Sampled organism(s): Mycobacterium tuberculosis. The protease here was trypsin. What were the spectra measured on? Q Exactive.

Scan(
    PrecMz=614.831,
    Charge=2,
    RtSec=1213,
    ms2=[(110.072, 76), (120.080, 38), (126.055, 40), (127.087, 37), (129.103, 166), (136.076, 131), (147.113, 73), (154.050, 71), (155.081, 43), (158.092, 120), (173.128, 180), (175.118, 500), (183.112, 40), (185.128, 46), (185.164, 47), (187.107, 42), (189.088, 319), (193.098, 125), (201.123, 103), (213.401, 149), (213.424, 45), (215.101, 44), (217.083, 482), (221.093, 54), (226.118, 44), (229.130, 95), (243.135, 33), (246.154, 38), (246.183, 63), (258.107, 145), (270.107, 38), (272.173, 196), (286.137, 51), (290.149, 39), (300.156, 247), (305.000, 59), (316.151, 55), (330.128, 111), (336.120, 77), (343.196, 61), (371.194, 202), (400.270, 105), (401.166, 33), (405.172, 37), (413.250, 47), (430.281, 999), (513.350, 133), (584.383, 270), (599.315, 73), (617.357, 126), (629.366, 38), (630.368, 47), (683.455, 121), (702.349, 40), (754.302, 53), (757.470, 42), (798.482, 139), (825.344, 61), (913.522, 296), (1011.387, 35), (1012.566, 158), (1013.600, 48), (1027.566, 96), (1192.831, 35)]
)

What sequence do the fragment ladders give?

Precursor m/z 614.831, charge 2+, neutral mass 1227.647 Da.

y series, C-terminal residue first, counted from water plus a proton (19.018):
y1 175.118: +156.100 = R
y2 272.173: +97.055 = P
y3 400.270: +128.097 = K
y4 513.350: +113.080 = L/I
y5 584.383: +71.033 = A
y6 683.455: +99.072 = V
y7 798.482: +115.027 = D
y8 913.522: +115.040 = D
From the last y ion to the whole peptide (MH+): 315.13 = a gap consistent with E + W

Start at 1.007 (a proton) and follow the b series from the N-terminus:
b2 217.083: +216.076 = a gap consistent with D + T, or E + S
b3 316.151: +99.068 = V

Reading, N- to C-terminus: [216.076]VDDVALKPR (unresolved stretches are given as masses). Any L could be I.

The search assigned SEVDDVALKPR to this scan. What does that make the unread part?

Gap 216.076 -> SE (216.075)
Total: 1227.646 Da calculated, 1227.647 Da from the precursor.

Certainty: very strong
Fragment ions: 158.092: y1-NH3, 175.118: y1, 189.088: a2, 217.083: b2, 272.173: y2, 286.137: DVA internal, 316.151: b3, 330.128: VDD internal, 400.270: y3, 401.166: DDVA internal, 513.350: y4, 584.383: y5, 683.455: y6, 798.482: y7, 913.522: y8, 1012.566: y9